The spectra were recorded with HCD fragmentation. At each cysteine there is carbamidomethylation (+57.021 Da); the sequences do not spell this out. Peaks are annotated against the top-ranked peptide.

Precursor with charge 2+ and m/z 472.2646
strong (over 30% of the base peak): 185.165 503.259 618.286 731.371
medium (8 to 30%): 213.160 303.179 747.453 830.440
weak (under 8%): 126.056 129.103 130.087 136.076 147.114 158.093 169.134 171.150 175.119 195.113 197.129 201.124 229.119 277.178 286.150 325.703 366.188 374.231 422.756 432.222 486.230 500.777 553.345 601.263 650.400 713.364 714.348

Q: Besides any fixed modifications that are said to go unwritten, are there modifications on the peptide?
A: None to report.

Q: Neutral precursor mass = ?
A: Take the m/z, subtract 1.00728, multiply what remains by 2, and you get 942.515 Da.

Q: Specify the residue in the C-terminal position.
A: Residue: arginine (R).

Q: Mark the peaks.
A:
  158.093 y1-NH3+
  175.119 y1+
  185.165 a2+
  201.124 int(LD-CO)
  213.160 b2+
  229.119 int(LD)
  286.150 y2-NH3+
  303.179 y2+
  366.188 y6++
  432.222 y3+
  486.230 y4-NH3+
  503.259 y4+
  601.263 y5-NH3+
  618.286 y5+
  713.364 y6-H2O+
  714.348 y6-NH3+
  731.371 y6+
  830.440 y7+

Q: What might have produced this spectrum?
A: LVLDAEQR
Confidence: almost certain
Other possibilities: none found

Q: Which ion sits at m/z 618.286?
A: m/z 618.286 is due to y5+, that is, the last 5 residues (DAEQR), charge 1+.

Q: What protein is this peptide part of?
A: Mitogen-activated protein kinase 12 (MAPK12, P53778), residues 292 to 299.

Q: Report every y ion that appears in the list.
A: y1, y2, y3, y4, y5, y6 and y7.